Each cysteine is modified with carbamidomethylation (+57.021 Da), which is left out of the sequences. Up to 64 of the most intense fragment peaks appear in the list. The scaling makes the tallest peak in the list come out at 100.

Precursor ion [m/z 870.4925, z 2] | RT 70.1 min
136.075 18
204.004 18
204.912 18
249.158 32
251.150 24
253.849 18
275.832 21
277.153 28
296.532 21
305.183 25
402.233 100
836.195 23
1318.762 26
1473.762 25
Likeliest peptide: YILHTHLFSLLPSAK (0.60); none of these (0.40)
Identified fragments:
136.075 18 imm Y
204.004 18 none
204.912 18 none
249.158 32 a(2)
251.150 24 LH internal
253.849 18 none
275.832 21 none
277.153 28 b(2)
296.532 21 none
305.183 25 y(3)
402.233 100 y(4)
836.195 23 none
1318.762 26 none
1473.762 25 none

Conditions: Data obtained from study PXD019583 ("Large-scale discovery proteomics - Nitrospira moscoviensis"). Species sampled: Nitrospira moscoviensis. Conditions of this sample: run type: fraction series; strain: M-1; genome: NZ_CP011801.1; material: cells; medium: NOB mineral salts medium with nitrite; setting: membrane bioreactor, steady state; extract: soluble protein fraction, high pH reversed-phase fractionated; fraction: high pH fraction 8. Proteolysis was carried out with trypsin. The spectra were recorded on Q Exactive.